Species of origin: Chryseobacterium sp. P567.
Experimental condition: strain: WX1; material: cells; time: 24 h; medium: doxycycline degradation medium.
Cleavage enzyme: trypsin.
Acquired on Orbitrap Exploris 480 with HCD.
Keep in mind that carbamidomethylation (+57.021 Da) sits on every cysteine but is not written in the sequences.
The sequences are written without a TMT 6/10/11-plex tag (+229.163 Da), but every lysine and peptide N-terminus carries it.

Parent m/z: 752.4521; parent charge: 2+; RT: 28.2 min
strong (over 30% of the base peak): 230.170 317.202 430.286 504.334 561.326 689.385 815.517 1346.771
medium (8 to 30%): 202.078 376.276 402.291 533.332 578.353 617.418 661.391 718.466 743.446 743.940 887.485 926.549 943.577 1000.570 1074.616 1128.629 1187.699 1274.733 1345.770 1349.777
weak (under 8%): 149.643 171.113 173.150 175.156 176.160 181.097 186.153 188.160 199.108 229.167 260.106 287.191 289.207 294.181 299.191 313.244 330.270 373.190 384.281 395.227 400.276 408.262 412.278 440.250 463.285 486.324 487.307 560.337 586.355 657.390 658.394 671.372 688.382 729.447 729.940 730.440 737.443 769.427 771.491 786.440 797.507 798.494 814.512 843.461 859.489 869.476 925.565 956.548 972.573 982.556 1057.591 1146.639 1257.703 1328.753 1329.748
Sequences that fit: {"SLMQPTIQK": "99%"}
Modifications: only the fixed ones
Formula: C61[13C]8H120N14[15N]2O18S
Monoisotopic mass: 1502.8896 Da
Precursor mass error: +0.0 ppm
Matched intensity: 80%
Backbone bonds with an ion: 8 of 8
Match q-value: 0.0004
Observed mass: 1502.890 Da
Peptide ends: one end was not made by the enzyme
Residues whose order the peaks leave open: none
Assigned peaks:
- 171.113: internal PT-CO
- 181.097: internal PT-H2O
- 199.108: internal PT
- 230.170: whole tag
- 260.106: internal MQ
- 289.207: a1
- 317.202: b1
- 373.190: internal LMQ
- 376.276: y1
- 402.291: a2
- 408.262: y5^2
- 412.278: b2-H2O
- 430.286: b2
- 440.250: internal QPTI
- 463.285: y6-H2O^2
- 486.324: y2-H2O
- 487.307: y2-NH3
- 504.334: y2
- 533.332: a3
- 561.326: b3
- 617.418: y3
- 661.391: a4
- 671.372: b4-H2O
- 689.385: b4
- 718.466: y4
- 743.446: precursor-H2O^2
- 743.940: precursor-NH3^2
- 786.440: b5
- 797.507: y5-H2O
- 798.494: y5-NH3
- 815.517: y5
- 859.489: a6
- 869.476: b6-H2O
- 887.485: b6
- 925.565: y6-H2O
- 926.549: y6-NH3
- 943.577: y6
- 972.573: a7
- 982.556: b7-H2O
- 1000.570: b7
- 1057.591: y7-NH3
- 1074.616: y7
- 1128.629: b8
- 1187.699: y8